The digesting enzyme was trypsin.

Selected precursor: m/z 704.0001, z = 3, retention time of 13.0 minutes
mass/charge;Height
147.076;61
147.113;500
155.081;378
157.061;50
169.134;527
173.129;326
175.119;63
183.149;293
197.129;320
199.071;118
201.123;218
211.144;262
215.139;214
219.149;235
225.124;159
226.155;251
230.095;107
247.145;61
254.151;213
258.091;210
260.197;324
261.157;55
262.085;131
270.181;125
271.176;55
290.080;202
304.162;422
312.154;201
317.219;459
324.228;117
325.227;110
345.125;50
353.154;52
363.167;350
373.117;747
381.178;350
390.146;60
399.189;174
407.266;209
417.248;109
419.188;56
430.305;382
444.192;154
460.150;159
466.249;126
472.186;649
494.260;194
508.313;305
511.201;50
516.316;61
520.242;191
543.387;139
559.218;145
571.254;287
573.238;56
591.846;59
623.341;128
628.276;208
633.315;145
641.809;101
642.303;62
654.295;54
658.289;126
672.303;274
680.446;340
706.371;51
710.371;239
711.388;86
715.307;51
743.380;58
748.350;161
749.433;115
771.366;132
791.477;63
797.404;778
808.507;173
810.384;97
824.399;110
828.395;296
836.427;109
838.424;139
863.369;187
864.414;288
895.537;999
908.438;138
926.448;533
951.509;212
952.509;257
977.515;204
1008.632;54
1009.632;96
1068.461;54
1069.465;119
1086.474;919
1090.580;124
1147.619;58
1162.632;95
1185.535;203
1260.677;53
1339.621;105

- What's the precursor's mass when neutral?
  Using (m/z − 1.00728) × 3, the mass is 2108.978 Da.

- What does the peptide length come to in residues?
  Length: 19 residues.

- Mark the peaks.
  [(147.113, "y1 +K"), (260.197, "y2 +L"), (407.266, "y3 +F"), (508.313, "y4 +T"), (623.341, "y5 +D"), (710.371, "y6 +S"), (797.404, "y7 +S"), (926.448, "y8 +E"), (1086.474, "y9 +C(cam)"), (641.809, "y11²⁺ +PV"), (1339.621, "y12 +G"), (201.123, "b2 +IS"), (573.238, "b5 +PC(cam)D"), (672.303, "b6 +V"), (771.366, "b7 +V"), (828.395, "b8 +G"), (908.438, "y8-H2O"), (1068.461, "y9-H2O"), (654.295, "b6-H2O"), (810.384, "b8-H2O"), (173.129, "a2"), (270.181, "a3"), (743.380, "a7"), (254.151, "internal VGP"), (345.125, "internal SPC(cam)"), (373.117, "internal PC(cam)D"), (460.150, "internal SPC(cam)D"), (472.186, "internal PC(cam)DV"), (571.254, "internal PC(cam)DVV"), (628.276, "internal PC(cam)DVVG")]

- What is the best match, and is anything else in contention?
  ISPC(cam)DVVGPVC(cam)ESSDTFLK [firm]

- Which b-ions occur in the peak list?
  b2, b5, b6, b7 and b8.

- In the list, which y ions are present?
  y1, y2, y3, y4, y5, y6, y7, y8, y9, y11 and y12.

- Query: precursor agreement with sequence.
  Computed m/z 703.9992, giving +1.2 ppm error.

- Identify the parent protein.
  Diaminopimelate decarboxylase (lysA, B4XMC6, Helicobacter pylori), residues 319 to 337; number of other genes with the same peptide: 4.